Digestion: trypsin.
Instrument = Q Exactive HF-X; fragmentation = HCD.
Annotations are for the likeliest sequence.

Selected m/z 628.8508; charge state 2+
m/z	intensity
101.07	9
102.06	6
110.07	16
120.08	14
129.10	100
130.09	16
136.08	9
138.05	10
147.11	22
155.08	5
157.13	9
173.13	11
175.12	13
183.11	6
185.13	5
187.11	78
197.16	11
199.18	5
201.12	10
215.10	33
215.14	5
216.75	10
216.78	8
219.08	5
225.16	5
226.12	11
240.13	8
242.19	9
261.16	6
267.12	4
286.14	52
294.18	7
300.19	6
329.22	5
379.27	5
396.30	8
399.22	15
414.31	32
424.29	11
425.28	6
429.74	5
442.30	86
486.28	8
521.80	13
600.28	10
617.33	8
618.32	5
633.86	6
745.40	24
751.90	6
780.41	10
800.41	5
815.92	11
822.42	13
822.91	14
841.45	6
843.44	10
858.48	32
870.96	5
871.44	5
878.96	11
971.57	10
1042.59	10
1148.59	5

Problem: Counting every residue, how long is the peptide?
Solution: 11 residues long.

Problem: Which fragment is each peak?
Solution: 101.07 imm. Q, 102.06 imm. E, 129.10 y1-H2O, 130.09 y1-NH3, 147.11 y1, 187.11 a2, 215.10 b2, 261.16 y2, 286.14 b3, 399.22 b4, 429.74 y7++, 486.28 y8++, 521.80 y9++, 617.33 y5, 745.40 y6, 841.45 y7-NH3, 858.48 y7, 971.57 y8

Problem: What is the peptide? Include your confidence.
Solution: DVALLQERANK
Probability correct: 85%
Alternative assignments: DVAILQERANK, 10%
The I/L forms fit the peaks equally well.

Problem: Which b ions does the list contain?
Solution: b2, b3 and b4.

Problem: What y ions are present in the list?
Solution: y1, y2, y5, y6, y7, y8 and y9.